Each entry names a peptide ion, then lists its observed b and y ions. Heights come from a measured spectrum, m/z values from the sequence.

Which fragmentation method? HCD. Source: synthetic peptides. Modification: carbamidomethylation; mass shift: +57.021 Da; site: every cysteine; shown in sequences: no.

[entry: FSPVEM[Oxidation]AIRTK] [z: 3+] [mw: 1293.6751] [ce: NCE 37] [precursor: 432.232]
m/z       abundance assignment
147.113   780       y1
235.108   558       b2
248.160   126       y2
294.695   73        y5 2+
332.160   62        b3
368.213   196       y6 2+
404.262   545       y3
432.734   294       y7 2+
482.268   299       y8 2+
517.346   511       y4
530.795   267       y9 2+
574.311   154       y10 2+
588.383   1000      y5
735.418   535       y6
864.461   949       y7
963.529   348       y8

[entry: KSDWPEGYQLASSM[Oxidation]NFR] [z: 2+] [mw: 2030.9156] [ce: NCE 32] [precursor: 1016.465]
m/z       abundance assignment
175.119   209       y1
216.134   110       b2
322.187   81        y2
331.161   467       b3
436.230   105       y3
471.229   94        y8 2+
482.214   38        b8 2+
517.241   642       b4
546.243   28        b9 2+
583.266   54        y4
614.293   44        b5
670.298   129       y5
725.336   44        b13 2+
743.336   159       b6
757.330   265       y6
758.348   364       y13 2+
800.357   56        b7
828.367   373       y7
851.388   187       y14 2+
941.451   299       y8
963.421   130       b8
1069.510  251       y9
1091.479  81        b9
1204.563  102       b10
1232.573  104       y10
1275.600  88        b11
1289.594  337       y11
1418.637  135       y12
1449.664  23        b13
1515.690  1000      y13
1701.769  112       y14

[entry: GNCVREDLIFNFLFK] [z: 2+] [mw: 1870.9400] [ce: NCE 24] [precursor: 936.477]
m/z       abundance assignment
147.113   270       y1
294.181   1000      y2
332.102   45        b3
407.265   315       y3
529.258   69        b9 2+
554.334   187       y4
587.272   69        b5
602.793   116       b10 2+
659.814   400       b11 2+
668.377   154       y5
733.348   823       b12 2+
789.890   272       b13 2+
815.445   343       y6
831.341   406       b7
863.424   141       b14 2+
907.967   98        y14 2+
944.425   201       b8
1041.613  239       y8
1057.510  548       b9
1204.578  212       b10
1285.683  42        y10
1318.621  224       b11
1465.689  240       b12
1578.773  505       b13
1725.842  149       b14